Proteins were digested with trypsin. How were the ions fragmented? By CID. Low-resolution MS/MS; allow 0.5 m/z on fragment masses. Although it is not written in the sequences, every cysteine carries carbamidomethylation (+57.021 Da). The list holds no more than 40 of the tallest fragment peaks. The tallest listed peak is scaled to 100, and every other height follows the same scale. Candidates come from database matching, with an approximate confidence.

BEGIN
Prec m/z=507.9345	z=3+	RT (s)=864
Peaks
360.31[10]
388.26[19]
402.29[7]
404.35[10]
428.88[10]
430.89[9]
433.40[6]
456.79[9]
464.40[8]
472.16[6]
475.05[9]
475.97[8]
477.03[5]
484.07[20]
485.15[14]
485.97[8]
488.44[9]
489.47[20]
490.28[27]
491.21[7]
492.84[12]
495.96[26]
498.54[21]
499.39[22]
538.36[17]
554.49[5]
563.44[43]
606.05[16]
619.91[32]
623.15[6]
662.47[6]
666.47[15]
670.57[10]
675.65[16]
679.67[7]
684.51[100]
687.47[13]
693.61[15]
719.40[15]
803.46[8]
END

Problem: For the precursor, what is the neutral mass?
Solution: The m/z less the proton mass (1.00728), all multiplied by 3, is 1520.782 Da.

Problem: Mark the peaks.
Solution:
mz,ion
662.47,y5
719.40,y6
360.31,y6(2+)
428.88,y7(2+)
492.84,y8(2+)
538.36,b4
666.47,b5
803.46,b6
402.29,b6(2+)
430.89,b7(2+)
499.39,b8(2+)
563.44,b9(2+)
619.91,b10(2+)
684.51,b11(2+)
554.49,b9-18(2+)

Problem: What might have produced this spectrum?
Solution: LR(+10)EEQHGHQIEK(+8), probability 99%

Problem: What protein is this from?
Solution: Ketol-acid reductoisomerase (NADP(+)) (ilvC, A6QIQ2), residues 304 to 315.

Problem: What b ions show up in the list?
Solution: b4, b5, b6, b7, b8, b9, b10 and b11.

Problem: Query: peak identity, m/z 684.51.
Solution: The signal at m/z 684.51 is annotated b11(2+): the first 11 residues (LREEQHGHQIE), charge 2+.

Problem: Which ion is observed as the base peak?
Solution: That peak, m/z 684.51, is b11(2+): the first 11 residues (LREEQHGHQIE), charge 2+.